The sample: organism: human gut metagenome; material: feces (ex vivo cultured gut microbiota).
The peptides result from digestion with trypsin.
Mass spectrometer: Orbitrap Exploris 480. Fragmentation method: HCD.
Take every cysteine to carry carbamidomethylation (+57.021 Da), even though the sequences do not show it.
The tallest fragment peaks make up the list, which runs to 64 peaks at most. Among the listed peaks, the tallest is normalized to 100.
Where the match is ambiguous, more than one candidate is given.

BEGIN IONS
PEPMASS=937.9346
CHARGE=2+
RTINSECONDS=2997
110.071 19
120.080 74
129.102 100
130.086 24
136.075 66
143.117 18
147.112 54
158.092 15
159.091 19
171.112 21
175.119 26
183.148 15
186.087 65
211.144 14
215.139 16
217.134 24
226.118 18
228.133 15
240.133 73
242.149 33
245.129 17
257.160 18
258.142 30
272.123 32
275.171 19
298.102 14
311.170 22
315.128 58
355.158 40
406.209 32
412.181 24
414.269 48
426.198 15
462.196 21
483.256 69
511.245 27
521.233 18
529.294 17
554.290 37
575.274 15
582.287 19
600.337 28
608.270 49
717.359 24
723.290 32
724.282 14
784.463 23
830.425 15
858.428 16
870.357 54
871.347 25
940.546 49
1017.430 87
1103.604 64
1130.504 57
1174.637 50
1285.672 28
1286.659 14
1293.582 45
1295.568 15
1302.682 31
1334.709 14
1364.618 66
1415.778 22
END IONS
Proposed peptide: (-17.03)-QKDGVAYLFFDSDMQK - high
PTMs: cyclisation to pyroglutamate on the N-terminus; Precursor error: -0.5 ppm; Intensity explained: 57%; Bonds covered: 14 of 15; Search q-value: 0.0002; Order not fixed by the main ion series: Q1-K2
Marked peaks: 120.080 = Imm-F | 129.102 = y1-H2O | 130.086 = y1-NH3 | 136.075 = Imm-Y | 143.117 = int. VA-CO | 147.112 = y1 | 171.112 = int. VA | 228.133 = int. GVA | 240.133 = b2 | 257.160 = y2-H2O | 258.142 = y2-NH3 | 272.123 = int. DGV | 275.171 = y2 | 355.158 = b3 | 406.209 = y3 | 412.181 = b4 | 483.256 = a5 | 511.245 = b5 | 521.233 = y4 | 554.290 = a6 | 582.287 = b6 | 608.270 = y5 | 723.290 = y6 | 858.428 = b8 | 870.357 = y7 | 1017.430 = y8 | 1130.504 = y9 | 1293.582 = y10 | 1364.618 = y11